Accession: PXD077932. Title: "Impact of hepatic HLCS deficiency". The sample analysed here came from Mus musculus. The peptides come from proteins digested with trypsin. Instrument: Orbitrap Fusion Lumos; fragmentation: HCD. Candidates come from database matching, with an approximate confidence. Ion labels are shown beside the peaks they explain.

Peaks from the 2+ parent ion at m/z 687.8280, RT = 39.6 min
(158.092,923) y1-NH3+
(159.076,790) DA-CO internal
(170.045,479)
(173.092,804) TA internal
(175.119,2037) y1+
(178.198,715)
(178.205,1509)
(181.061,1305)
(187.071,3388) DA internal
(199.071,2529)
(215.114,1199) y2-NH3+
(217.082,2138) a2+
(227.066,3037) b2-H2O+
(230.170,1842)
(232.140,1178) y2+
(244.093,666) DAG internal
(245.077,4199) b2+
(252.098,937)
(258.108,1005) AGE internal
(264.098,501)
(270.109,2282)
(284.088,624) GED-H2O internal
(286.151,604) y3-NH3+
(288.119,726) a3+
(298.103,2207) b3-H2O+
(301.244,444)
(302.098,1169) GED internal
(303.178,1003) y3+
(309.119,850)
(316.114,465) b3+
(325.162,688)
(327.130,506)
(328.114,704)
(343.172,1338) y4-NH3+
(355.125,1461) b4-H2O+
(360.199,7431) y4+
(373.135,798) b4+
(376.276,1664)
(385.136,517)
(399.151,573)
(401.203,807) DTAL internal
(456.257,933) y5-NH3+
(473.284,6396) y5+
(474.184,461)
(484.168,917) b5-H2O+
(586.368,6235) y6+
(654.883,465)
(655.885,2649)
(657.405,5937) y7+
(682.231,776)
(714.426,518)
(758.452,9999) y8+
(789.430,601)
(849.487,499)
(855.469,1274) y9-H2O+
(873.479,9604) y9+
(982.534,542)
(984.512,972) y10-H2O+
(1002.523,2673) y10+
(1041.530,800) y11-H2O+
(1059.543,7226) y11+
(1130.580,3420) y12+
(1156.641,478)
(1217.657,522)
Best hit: EDAGEDTALLGAGR (confidence 99%)
Modifications: none
Calculated mass: 1373.6423 Da
Share of listed intensity explained: 79%
Backbone bonds with an ion: 12 of 13
Protein match: E3 ubiquitin-protein ligase RNF149 (Rnf149, Q3U2C5)